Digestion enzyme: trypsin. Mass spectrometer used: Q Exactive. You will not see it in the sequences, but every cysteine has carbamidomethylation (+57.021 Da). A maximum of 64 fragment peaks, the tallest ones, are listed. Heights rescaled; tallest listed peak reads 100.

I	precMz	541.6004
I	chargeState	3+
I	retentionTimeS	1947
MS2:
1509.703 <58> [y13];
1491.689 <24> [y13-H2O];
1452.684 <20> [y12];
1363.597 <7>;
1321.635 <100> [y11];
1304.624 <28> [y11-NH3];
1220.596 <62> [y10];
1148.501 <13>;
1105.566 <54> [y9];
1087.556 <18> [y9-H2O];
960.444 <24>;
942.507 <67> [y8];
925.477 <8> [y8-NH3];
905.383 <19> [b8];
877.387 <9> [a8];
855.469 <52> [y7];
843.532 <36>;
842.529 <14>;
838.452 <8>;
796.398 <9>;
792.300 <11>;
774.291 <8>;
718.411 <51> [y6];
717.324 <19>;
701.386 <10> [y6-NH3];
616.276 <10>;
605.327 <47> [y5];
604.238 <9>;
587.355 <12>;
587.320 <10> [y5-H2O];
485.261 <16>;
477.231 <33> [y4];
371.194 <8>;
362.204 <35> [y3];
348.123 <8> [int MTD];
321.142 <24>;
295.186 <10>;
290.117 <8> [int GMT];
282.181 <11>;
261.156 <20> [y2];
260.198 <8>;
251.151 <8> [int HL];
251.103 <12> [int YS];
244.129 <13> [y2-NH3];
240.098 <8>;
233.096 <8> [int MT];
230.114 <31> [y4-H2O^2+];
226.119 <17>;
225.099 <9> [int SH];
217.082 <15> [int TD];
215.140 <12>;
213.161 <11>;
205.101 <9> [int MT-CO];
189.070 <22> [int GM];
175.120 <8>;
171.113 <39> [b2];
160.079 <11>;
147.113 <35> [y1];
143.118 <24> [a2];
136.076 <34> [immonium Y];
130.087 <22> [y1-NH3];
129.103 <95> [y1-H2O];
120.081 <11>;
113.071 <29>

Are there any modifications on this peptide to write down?
No.

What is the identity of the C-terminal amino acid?
Lysine, K.

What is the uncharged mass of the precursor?
1621.779 Da, calculated as (m/z − 1.00728) × 3.

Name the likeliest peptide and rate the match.
LGMTDYSHLKDTNK, high, 99%

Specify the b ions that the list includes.
b2 and b8.